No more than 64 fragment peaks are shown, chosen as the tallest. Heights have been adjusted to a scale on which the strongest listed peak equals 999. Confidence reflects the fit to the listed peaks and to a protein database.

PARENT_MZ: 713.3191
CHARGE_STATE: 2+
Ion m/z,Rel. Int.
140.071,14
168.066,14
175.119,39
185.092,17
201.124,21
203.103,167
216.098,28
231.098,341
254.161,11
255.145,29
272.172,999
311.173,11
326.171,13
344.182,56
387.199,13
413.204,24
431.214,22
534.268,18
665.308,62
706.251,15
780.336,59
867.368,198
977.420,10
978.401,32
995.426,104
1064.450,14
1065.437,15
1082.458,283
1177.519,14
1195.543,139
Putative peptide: TELSQSDMFDPR
Reliability: 0.99
Mods: none
Monoisotopic mass: 1424.6242 Da
Cleavages seen: 10 of 11
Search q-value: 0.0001
Measured neutral mass: 1424.624 Da
Ions assigned: 175.119 [y1]; 201.124 [internal LS]; 203.103 [a2]; 216.098 [internal SQ]; 231.098 [b2]; 254.161 [y2-H2O]; 255.145 [y2-NH3]; 272.172 [y2]; 326.171 [b3-H2O]; 344.182 [b3]; 387.199 [y3]; 413.204 [b4-H2O]; 431.214 [b4]; 534.268 [y4]; 665.308 [y5]; 780.336 [y6]; 867.368 [y7]; 977.420 [y8-H2O]; 978.401 [y8-NH3]; 995.426 [y8]; 1064.450 [y9-H2O]; 1065.437 [y9-NH3]; 1082.458 [y9]; 1195.543 [y10]

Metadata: The study's record names Spodoptera frugiperda and Trichoplusia ni. Recorded for this sample: strain: High Five; material: cells; extract: tryptic peptides, high pH reversed-phase prefractionated; method: MaxQuant Andromeda peak list, HCD FTMS. The sample was digested using trypsin. Fragment m/z values are singly charged equivalents where a charge could be assigned, and as recorded otherwise.